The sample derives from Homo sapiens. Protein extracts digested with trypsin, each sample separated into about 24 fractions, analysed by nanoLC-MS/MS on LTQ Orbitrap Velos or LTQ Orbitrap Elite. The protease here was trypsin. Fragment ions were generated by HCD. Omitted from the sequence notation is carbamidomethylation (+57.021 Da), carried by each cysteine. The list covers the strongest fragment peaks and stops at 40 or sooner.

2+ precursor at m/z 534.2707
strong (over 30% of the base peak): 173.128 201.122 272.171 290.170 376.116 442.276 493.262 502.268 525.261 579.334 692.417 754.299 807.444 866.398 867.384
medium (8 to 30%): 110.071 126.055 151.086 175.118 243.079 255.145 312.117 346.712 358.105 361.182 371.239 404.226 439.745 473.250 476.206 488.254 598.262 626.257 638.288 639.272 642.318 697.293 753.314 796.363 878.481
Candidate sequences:
  [+42.0106]-M[+15.9949]ADLHAVPR (99%)
Modifications: acetylation on the N-terminus and oxidation on M1; Formula: C45H74N14O14S; Calculated mass: 1066.5230 Da; Precursor error: +3.6 ppm; Protein match: Dihydropyrimidinase-related protein 3 (DPYSL3, Q14195); Observed mass: 1066.527 Da
Fragment ions:
m/z 175.118: y1
m/z 272.171: y2
m/z 371.239: y3
m/z 442.276: y4
m/z 579.334: y5
m/z 290.170: y5^2+
m/z 692.417: y6
m/z 346.712: y6^2+
m/z 807.444: y7
m/z 404.226: y7^2+
m/z 878.481: y8
m/z 439.745: y8^2+
m/z 376.116: b3
m/z 626.257: b5
m/z 697.293: b6
m/z 796.363: b7
m/z 255.145: y2-NH3
m/z 243.079: b2-H2O
m/z 312.117: b3-CH4SO
m/z 358.105: b3-H2O
m/z 598.262: a5
m/z 502.268: p-CH4SO^2+
m/z 525.261: p-H2O^2+
m/z 110.071: immonium H